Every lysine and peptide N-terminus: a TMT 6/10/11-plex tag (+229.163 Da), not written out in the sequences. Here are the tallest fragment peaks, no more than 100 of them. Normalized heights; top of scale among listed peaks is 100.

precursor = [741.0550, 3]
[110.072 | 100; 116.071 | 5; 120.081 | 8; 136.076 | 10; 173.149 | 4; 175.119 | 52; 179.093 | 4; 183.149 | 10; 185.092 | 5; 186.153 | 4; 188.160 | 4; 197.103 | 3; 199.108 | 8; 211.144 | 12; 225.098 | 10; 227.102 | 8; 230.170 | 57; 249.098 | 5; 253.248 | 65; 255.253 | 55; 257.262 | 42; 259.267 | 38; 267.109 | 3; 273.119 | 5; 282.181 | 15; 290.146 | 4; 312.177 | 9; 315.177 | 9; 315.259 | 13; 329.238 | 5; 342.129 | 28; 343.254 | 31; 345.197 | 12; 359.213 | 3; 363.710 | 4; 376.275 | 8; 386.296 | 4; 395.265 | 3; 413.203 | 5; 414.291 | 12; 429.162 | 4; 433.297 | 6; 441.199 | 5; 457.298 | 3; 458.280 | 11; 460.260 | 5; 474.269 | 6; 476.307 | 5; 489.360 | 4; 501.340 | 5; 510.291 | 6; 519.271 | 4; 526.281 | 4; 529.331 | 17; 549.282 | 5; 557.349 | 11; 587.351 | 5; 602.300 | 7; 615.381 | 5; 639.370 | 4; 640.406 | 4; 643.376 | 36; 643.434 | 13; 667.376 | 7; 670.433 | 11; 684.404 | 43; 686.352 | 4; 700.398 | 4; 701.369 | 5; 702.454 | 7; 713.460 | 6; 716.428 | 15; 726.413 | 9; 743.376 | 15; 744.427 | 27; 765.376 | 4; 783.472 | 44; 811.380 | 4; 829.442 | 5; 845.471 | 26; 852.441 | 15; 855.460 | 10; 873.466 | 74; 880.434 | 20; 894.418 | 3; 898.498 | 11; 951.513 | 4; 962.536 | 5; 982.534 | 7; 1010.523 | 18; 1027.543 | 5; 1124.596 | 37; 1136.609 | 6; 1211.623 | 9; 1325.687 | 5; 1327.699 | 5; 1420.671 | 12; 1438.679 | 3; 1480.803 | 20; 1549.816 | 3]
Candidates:
  LWNTEHSPEDVPLALDR (0.99)
Monoisotopic mass: 2220.1378 Da
Matched intensity: 60%
Cleavages seen: 15 of 16
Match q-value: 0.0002
Protein match: NADPH-dependent aldo-keto reductase (KIW84_043342, A0A9D4XDK1)
Protein positions: 82-98
Species: Pisum sativum
Neutral mass: 2220.143 Da
What each peak is: immonium H (110.07), y_1 (175.12), internal PL-CO (183.15), internal SP (185.09), internal HS-CO (197.10), internal PE-CO (199.11), internal PL (211.14), internal HS (225.10), internal PE (227.10), whole tag (230.17), internal EH-H2O (249.10), internal EH (267.11), y_2-NH3 (273.12), internal PLA (282.18), y_2 (290.15), a_1 (315.26), internal PED (342.13), b_1 (343.25), internal PLAL (395.27), internal SPED (429.16), internal PEDV (441.20), y_4 (474.27), a_2 (501.34), internal PLALD (510.29), b_2 (529.33), b_7++ (549.28), y_5 (587.35), a_3 (615.38), b_3 (643.38), y_6-NH3 (667.38), y_6 (684.40), a_4 (716.43), b_4-H2O (726.41), b_4 (744.43), y_7 (783.47), a_5 (845.47), b_5-H2O (855.46), b_5 (873.47), y_8 (898.50), a_6 (982.53), b_6 (1010.52), y_9 (1027.54), y_10 (1124.60), y_11 (1211.62), b_10-H2O (1420.67), b_10 (1438.68)
Apparently also in the isolation window: DLVIYEMNVR [z=2] - b_2 (458.28), y_4 (519.27), b_3 (557.35), b_4 (670.43), y_6 (811.38), b_6 (962.54), y_9 (1136.61)

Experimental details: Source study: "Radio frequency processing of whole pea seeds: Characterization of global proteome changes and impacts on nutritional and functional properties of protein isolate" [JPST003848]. Material from Lathyrus oleraceus subsp. oleraceus was analysed. Conditions of this sample: material: seed protein isolate. Protein digestion was performed with trypsin. Spectrometer: Q Exactive.